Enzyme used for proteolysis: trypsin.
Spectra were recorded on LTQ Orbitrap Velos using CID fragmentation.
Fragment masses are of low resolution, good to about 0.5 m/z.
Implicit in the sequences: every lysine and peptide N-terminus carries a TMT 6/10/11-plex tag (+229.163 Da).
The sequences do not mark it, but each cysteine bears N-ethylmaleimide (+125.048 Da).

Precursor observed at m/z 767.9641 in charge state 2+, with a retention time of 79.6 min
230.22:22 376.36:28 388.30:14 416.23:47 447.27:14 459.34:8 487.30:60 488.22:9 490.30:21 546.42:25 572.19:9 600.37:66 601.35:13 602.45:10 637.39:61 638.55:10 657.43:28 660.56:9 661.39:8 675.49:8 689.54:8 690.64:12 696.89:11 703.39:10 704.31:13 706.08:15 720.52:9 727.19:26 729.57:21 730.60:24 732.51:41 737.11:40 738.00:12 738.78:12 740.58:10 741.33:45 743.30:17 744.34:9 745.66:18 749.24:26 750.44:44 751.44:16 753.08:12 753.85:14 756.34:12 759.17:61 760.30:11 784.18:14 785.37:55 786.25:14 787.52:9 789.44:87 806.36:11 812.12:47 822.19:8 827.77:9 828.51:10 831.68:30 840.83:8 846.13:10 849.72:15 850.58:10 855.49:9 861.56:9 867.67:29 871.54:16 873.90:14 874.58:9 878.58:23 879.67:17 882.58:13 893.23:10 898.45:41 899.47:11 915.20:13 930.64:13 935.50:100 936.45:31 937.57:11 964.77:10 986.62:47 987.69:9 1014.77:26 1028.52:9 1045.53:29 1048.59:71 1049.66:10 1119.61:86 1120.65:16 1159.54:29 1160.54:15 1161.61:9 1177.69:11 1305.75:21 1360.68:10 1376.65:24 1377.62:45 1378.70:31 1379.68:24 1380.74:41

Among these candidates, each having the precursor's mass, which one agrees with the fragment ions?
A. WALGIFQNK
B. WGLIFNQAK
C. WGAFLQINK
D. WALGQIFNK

WALGQIFNK, choice D. Matching b and y ions: 12 for A, 7 for B, 6 for C and 16 for D.

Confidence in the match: 99%
Ion assignments: y_1 (376.36); y_2 (490.30); y_3 (637.39); y_4 (750.44); y_5 (878.58); y_6 (935.50); y_7 (1048.59); y_8 (1119.61); b_1 (416.23); b_2 (487.30); b_3 (600.37); b_4 (657.43); b_5 (785.37); b_6 (898.45); b_7 (1045.53); b_8 (1159.54); b_7-NH3 (1028.52); a_1 (388.30); a_2 (459.34); parent-H2O²⁺ (759.17); b_2 M+1 (488.22); b_3 M+1 (601.35); y_3 M+1 (638.55); y_4 M+1 (751.44); b_5 M+1 (786.25); y_5 M+1 (879.67); b_6 M+1 (899.47); y_6 M+1 (936.45); y_7 M+1 (1049.66); y_8 M+1 (1120.65); b_8 M+1 (1160.54)